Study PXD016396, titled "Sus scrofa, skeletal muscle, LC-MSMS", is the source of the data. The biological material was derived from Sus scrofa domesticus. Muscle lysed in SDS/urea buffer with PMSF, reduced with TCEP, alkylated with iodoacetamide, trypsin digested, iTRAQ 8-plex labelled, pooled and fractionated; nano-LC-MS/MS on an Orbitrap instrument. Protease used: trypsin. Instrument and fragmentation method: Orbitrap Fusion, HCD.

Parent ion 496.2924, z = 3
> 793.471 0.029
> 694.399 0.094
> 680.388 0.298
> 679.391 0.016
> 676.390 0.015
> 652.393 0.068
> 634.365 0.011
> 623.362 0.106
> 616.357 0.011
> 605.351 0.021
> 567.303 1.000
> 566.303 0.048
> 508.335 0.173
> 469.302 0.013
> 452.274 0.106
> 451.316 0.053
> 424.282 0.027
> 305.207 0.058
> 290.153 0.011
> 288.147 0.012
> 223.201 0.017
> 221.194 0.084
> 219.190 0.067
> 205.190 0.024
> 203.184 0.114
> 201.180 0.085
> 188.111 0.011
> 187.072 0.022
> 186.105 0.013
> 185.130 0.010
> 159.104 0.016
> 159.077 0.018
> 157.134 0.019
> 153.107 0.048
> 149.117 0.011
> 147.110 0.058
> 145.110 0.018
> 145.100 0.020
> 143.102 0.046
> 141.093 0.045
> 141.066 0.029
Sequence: [iTRAQ8plex]-FDIIADGK[iTRAQ8plex] [99%]
Modifications: an iTRAQ 8-plex tag on the N-terminus and an iTRAQ 8-plex tag on K8; Elemental formula: C54[13C]14H111N15[15N]2O19; Precursor error: -6.6 ppm; Intensity explained: 69%; Cleavages seen: 7 of 7; Measured neutral mass: 1485.855 Da; Order taken from the database: none
Peak annotations:
159.08,AD-CO internal
187.07,AD internal
424.28,a1
451.32,y1
452.27,b1
508.34,y2
567.30,b2
605.35,y3-H2O
623.36,y3
652.39,a3
676.39,y4-H2O
680.39,b3
694.40,y4
793.47,b4